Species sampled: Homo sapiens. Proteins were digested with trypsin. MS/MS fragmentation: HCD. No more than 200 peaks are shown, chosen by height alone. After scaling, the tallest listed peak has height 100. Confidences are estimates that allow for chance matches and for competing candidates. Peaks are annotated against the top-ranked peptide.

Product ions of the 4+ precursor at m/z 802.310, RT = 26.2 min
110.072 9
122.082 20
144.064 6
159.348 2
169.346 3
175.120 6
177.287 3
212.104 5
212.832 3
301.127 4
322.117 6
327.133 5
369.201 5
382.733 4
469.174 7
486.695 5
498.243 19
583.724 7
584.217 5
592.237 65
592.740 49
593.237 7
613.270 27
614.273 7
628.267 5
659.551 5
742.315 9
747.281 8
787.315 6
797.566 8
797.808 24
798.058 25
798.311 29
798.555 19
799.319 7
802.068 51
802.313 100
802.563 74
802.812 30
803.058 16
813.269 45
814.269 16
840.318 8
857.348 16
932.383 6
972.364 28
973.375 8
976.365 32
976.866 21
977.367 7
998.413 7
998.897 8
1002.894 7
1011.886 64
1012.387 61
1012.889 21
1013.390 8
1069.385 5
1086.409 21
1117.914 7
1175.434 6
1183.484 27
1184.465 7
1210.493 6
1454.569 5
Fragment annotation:
- y1 +R, 175.120
- y3 +GH, 369.201
- y4 +E, 498.243
- y5 +D, 613.270
- y6 +E, 742.315
- y7 +D, 857.348
- y8 +D, 972.364
- y8++, 486.695
- y9 +N, 1086.409
- y10++ +P, 592.237
- b4, 469.174
- b7 +DND, 813.269
- b18++, 976.365
- b19++ +A, 1011.886
- y7-NH3, 840.318
- y9-NH3, 1069.385
- y10-NH3++, 583.724
- b3-H2O, 322.117
- precursor-H2O++++, 797.566
- precursor-NH3++++, 797.808
- int PN, 212.104
- int NDP, 327.133
- Imm-H, 110.072
- y10++ 13C, 592.740
- y10++ 13C2, 593.237
- y5 13C, 614.273
- precursor-NH3++++ 13C, 798.058
- precursor-NH3++++ 13C2, 798.311
- precursor-NH3++++ 13C3, 798.555
- b7 13C, 814.269
- y8 13C, 973.375
- b18++ 13C, 976.866
- b18++ 13C2, 977.367
- b19++ 13C, 1012.387
- b19++ 13C2, 1012.889
- b19++ 13C3, 1013.390
Proposed sequence: SDHEDNDPSDVDQHSGSEAPNDDEDEGHR with an M+1 precursor
ID confidence: strong
Mods: none
Molecular formula: C123H177N41O61
Calculated monoisotopic mass: 3204.2009 Da
Backbone bonds with an ion: 12 of 28
Protein match: RNA polymerase-associated protein LEO1 (LEO1, Q8WVC0)
Location: 94-122
Precursor neutral mass: 3205.211 Da (M+1 peak)
Stretches of unproven order: S1-E4, D5-D7, P8-E18, G27-H28